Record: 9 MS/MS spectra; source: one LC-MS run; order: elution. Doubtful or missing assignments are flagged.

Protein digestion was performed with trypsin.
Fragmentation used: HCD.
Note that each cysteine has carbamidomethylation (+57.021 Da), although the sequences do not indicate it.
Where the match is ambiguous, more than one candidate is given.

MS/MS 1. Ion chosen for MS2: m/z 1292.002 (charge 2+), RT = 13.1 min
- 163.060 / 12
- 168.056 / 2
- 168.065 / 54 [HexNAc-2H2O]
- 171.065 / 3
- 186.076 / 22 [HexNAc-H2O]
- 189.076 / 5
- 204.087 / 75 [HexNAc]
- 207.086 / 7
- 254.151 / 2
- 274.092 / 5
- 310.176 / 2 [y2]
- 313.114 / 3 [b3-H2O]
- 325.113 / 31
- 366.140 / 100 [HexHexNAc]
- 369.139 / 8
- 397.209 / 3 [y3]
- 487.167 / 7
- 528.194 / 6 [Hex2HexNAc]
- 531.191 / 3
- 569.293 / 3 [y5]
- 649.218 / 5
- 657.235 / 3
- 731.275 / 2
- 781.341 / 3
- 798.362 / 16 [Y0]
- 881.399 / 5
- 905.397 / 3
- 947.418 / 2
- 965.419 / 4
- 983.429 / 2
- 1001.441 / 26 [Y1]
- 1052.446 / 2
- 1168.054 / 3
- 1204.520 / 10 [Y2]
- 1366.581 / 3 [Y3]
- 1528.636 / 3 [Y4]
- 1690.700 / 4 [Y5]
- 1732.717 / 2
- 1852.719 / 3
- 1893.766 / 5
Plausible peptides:
- NDTASYK plus an N-glycan near 1785 Da; its composition is open (probable, 90%)

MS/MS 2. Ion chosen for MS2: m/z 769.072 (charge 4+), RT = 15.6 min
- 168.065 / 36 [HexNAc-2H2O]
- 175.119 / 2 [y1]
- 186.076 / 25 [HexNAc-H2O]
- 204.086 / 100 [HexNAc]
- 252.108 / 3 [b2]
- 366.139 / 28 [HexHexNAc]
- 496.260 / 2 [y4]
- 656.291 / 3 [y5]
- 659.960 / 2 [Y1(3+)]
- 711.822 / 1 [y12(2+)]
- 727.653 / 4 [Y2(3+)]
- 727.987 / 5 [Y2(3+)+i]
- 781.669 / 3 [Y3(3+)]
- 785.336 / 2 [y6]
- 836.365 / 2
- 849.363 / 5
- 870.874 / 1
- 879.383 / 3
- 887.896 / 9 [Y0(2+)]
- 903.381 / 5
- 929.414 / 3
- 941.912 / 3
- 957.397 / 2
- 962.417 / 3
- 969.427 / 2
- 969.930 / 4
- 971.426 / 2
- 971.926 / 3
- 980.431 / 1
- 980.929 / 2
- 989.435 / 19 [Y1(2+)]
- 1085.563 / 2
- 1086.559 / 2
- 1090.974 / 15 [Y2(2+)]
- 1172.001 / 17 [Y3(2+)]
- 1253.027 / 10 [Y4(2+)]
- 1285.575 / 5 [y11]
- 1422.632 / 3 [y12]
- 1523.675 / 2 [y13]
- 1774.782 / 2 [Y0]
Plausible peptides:
- N[Glycan:HexNAc4Hex3]HTHGACLVECPSHR (probable, 90%)

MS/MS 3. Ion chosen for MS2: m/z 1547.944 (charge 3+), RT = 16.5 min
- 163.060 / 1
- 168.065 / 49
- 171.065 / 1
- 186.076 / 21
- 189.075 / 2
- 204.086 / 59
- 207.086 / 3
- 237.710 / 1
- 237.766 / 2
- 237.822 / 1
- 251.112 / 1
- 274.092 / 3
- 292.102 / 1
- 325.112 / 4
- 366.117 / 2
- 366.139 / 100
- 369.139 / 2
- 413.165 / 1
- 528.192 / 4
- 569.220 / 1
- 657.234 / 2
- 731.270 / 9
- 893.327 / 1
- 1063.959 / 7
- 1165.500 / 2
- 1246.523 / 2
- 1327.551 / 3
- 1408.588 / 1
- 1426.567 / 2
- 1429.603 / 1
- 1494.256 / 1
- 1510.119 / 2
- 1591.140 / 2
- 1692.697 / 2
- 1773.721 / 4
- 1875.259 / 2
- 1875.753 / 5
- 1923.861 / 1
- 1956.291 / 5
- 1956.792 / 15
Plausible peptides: no confident match

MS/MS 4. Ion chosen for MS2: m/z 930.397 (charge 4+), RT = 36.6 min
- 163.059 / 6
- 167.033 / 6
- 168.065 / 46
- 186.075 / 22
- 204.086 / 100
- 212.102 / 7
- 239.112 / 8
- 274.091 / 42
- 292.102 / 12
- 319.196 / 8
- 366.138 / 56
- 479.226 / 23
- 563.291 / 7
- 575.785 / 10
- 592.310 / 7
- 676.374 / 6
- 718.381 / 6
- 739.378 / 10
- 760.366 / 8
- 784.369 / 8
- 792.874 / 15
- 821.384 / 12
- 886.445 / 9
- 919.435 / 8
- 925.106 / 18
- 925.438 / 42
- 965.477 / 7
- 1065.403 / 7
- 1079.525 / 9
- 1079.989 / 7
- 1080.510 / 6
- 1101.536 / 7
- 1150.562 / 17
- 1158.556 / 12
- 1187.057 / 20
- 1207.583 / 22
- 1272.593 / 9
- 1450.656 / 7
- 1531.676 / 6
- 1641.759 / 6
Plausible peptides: unknown

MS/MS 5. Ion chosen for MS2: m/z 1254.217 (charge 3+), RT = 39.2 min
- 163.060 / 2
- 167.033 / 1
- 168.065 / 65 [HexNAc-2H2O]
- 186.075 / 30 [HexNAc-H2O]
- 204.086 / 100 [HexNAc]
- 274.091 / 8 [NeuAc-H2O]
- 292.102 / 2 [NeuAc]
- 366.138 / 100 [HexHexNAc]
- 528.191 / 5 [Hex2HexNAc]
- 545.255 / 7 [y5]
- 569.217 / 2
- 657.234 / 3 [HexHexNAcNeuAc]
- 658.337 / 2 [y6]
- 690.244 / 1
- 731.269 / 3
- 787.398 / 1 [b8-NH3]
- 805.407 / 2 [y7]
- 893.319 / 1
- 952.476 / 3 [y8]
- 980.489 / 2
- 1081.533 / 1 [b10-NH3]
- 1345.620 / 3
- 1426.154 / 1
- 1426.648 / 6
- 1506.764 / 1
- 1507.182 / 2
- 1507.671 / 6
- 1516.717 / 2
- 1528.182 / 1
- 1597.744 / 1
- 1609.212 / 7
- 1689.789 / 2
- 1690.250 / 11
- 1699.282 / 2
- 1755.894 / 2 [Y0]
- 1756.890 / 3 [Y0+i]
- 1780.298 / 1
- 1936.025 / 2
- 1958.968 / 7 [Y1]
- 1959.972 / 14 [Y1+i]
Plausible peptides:
- YLGNATAIFFLPDEGK carrying about 2003 Da of N-glycan of unsettled composition, taking the precursor as the M+2 isotope peak (probable, 90%)

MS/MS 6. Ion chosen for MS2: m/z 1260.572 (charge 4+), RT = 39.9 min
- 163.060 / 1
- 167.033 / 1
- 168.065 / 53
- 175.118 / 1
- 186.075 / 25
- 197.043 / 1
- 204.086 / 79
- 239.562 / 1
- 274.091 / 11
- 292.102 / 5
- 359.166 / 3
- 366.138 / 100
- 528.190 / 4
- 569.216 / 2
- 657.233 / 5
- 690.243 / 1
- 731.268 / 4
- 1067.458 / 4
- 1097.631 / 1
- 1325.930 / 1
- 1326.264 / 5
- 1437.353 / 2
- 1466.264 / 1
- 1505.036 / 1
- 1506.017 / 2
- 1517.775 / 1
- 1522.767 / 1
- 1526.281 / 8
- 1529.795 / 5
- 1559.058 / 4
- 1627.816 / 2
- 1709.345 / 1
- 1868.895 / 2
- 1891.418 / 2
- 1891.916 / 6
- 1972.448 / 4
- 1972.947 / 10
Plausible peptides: no peptide assigned

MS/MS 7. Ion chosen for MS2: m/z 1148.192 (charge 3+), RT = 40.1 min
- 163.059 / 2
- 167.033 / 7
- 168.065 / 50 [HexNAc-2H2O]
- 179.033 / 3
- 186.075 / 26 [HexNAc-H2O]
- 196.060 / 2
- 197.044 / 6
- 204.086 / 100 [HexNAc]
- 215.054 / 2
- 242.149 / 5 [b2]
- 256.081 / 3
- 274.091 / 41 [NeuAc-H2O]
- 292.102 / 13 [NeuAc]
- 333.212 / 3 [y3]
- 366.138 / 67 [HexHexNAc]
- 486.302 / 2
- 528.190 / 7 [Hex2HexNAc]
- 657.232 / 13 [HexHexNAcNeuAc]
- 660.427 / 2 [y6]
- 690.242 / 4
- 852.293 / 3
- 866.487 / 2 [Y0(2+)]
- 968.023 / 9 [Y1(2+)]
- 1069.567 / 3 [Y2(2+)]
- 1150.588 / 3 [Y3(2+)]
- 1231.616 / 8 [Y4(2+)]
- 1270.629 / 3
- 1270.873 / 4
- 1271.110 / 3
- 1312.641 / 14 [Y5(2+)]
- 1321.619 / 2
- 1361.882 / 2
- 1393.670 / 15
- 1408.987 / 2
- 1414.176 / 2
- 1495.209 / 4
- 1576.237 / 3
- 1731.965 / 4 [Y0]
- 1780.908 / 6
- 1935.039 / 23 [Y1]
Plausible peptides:
- LQLSNGN[Glycan:HexNAc3Hex5NeuAc1]MTLTLLSVK (probable, 90%)

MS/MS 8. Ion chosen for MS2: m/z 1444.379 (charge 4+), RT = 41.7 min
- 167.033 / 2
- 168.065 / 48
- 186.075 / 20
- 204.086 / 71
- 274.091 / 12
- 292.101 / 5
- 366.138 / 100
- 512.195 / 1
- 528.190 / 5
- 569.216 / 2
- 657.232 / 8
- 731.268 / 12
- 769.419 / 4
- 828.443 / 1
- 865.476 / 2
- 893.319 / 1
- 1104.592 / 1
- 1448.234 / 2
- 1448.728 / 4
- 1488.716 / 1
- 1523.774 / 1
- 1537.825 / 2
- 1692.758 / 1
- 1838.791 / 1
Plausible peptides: not identified

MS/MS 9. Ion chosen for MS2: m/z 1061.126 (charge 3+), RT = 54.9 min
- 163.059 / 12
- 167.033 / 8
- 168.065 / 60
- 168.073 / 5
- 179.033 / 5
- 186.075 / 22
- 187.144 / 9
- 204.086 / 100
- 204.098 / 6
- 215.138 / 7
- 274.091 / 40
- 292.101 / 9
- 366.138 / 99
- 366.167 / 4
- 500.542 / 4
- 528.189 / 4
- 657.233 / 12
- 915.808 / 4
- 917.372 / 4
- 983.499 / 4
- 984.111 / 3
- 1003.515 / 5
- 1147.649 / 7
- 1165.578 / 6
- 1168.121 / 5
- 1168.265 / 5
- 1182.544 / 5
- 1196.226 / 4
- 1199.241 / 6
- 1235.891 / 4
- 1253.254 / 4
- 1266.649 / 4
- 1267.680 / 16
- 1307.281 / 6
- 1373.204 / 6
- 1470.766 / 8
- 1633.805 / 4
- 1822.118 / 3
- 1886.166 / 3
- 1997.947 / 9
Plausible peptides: unidentified